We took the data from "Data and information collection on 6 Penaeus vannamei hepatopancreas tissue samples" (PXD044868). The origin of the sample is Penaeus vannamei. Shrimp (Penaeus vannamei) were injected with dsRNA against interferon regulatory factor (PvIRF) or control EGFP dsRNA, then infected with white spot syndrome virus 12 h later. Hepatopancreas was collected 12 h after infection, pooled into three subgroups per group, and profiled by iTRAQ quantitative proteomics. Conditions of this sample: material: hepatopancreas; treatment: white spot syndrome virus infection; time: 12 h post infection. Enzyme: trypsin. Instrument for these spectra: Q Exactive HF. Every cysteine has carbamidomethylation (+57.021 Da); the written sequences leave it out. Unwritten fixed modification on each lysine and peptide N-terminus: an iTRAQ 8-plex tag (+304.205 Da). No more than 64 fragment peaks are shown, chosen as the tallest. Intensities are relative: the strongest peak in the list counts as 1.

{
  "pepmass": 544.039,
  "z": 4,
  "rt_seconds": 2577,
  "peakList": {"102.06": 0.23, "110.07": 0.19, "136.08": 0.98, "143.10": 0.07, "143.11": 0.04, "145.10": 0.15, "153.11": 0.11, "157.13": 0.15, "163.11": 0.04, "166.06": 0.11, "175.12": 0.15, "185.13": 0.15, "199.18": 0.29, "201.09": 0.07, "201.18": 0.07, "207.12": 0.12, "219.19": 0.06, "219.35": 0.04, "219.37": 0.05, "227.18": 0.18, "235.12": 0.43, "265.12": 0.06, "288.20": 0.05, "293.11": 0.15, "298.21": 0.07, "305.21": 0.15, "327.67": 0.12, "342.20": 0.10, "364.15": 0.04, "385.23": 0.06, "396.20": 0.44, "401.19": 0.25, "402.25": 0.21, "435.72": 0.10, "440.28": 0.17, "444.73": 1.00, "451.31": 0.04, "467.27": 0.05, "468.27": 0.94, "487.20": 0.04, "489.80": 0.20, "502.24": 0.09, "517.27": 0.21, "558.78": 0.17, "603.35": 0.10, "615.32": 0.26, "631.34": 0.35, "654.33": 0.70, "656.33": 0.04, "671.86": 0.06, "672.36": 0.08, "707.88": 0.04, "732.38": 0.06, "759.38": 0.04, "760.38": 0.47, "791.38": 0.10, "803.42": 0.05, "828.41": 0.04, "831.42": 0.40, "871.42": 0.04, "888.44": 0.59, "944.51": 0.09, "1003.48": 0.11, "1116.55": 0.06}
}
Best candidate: YYEAILLDPHHDNIR [0.99]
Modifications: only the fixed ones | Molecular formula: C92[13C]7H149N26[15N]O28 | Theoretical neutral mass: 2172.1271 Da | Cleavages seen: 14 of 14 | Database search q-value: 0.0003 | From protein: Ribosomal protein L15 (C7M84_003377, A0A423TN92) | Protein positions: 129-143
Fragment matches: 175.12 y1, 288.20 y2, 402.25 y3, 517.27 y4, 654.33 y5, 327.67 y5²⁺, 791.38 y6, 396.20 y6²⁺, 888.44 y7, 444.73 y7²⁺, 1003.48 y8, 502.24 y8²⁺, 1116.55 y9, 558.78 y9²⁺, 615.32 y10²⁺, 671.86 y11²⁺, 468.27 b1, 631.34 b2, 760.38 b3, 831.42 b4, 944.51 b5, 871.42 y7-NH3, 435.72 y7-H2O²⁺, 440.28 a1, 603.35 a2, 803.42 a4, 157.13 AI-CO internal, 185.13 AI internal, 199.18 IL-CO internal, 201.09 EA internal, 207.12 PH-CO internal, 227.18 IL internal, 235.12 PH internal, 265.12 YE-CO internal, 293.11 YE internal, 298.21 AIL internal, 342.20 LLD internal, 364.15 YEA internal, 487.20 DPHH internal, 102.06 imm E, 110.07 imm H, 136.08 imm Y, 672.36 y11²⁺ 13C